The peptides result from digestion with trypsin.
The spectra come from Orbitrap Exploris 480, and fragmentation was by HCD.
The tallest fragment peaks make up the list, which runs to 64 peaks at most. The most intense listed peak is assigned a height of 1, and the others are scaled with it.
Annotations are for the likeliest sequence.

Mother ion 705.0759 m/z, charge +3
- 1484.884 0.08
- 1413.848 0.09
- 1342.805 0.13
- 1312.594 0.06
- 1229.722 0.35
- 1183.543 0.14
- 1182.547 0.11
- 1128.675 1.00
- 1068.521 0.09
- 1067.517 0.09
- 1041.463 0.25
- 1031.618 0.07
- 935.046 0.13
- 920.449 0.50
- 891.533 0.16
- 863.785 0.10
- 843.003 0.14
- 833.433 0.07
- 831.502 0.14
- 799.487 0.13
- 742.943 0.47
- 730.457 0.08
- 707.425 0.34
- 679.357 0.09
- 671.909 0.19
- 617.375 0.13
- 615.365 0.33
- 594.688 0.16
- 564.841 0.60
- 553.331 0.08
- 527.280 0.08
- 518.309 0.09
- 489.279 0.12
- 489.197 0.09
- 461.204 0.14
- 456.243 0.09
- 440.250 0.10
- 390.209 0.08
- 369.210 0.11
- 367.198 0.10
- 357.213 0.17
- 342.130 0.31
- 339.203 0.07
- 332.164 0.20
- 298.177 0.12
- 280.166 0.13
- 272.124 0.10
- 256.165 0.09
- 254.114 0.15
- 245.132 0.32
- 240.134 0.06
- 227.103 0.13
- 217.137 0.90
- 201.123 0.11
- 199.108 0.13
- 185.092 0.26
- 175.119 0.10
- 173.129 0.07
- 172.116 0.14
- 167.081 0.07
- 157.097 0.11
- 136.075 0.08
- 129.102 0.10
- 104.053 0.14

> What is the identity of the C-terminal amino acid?
Arginine, written R.

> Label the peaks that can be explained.
175.119  y1 +R
390.209  y3 +TN
489.279  y4 +V
617.375  y5 +K
730.457  y6 +L
831.502  y7 +T
1031.618  y9 +SL
1128.675  y10 +P
564.841  y10^2
1229.722  y11 +T
615.365  y11^2
1342.805  y12 +L
671.909  y12^2
1413.848  y13 +A
707.425  y13^2
1484.884  y14 +A
742.943  y14^2
799.487  y15^2 +I
843.003  y16^2 +S
891.533  y17^2 +P
594.688  y17^3
935.046  y18^2 +S
245.132  b2 +MI
332.164  b3 +S
217.137  a2
157.097  SP-CO internal
167.081  SP-H2O internal
173.129  IS-CO internal
185.092  SP internal
199.108  TP internal
201.123  IS internal
254.114  SPS-H2O internal
256.165  IAA internal
272.124  SPS internal
280.166  ISP-H2O internal
298.177  ISP internal
357.213  AALT internal
440.250  PSIAA internal
553.331  PSIAAL internal
104.053  imm M

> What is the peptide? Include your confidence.
- MISPSIAALTPSLTLKVTNR (confidence 99%)